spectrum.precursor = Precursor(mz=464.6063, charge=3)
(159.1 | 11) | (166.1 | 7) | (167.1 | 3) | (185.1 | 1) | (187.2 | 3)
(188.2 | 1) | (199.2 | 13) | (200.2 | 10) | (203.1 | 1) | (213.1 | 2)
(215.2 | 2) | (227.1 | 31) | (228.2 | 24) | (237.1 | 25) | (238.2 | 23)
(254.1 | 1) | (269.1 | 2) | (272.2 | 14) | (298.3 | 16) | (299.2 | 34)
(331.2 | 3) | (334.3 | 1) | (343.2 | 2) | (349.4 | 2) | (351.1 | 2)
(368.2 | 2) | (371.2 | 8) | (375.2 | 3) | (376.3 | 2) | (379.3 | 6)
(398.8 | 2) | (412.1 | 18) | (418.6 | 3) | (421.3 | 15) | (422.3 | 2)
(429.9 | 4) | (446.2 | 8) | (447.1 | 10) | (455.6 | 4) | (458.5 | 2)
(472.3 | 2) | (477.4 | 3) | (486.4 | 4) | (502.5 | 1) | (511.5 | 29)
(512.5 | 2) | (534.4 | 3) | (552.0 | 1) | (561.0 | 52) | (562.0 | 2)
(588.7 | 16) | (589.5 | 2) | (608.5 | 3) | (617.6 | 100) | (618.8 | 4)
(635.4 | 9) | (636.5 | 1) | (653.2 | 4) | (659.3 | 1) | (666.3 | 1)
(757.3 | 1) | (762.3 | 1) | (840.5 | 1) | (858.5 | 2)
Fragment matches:
- 166.1: y_1 +F
- 421.3: y_3 +VR
- 534.4: y_4 +I
- 635.4: y_5 +T
- 447.1: y_7++ +TR
- 298.3: y_7+++
- 511.5: y_8++ +E
- 561.0: y_9++ +V
- 617.6: y_10++ +L
- 412.1: y_10+++
- 653.2: y_11++ +A
- 159.1: b_2 +SA
- 272.2: b_3 +L
- 371.2: b_4 +V
- 379.3: b_7++ +ETR
- 858.5: b_8 +T
- 486.4: b_9++ +I
- 608.5: y_10-H2O++
- 477.4: b_9-H2O++
- 343.2: a_4
- 422.3: y_3 M+1
- 636.5: y_5 M+1
Assignment: SALVETRTIVRF
Confidence: very high
Chemical formula: C62H106N18O18
Calculated mass: 1390.7932 Da
Precursor error: +2.7 ppm
Matched intensity: 56%
Bonds covered: 9 of 11
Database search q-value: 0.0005
From protein: Alpha-1-antichymotrypsin (SERPINA3, P01011)
Taxon: Homo sapiens
Precursor neutral mass: 1390.797 Da

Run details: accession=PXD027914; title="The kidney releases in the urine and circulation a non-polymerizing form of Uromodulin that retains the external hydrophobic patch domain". The sample was sourced from Homo sapiens. Sample conditions: method: Orbitrap Fusion Lumos, chymotrypsin digest, CID. Peptides were produced with chymotrypsin as the protease. The experiment used CID for fragmentation. Low-resolution MS/MS; allow 0.5 m/z on fragment masses.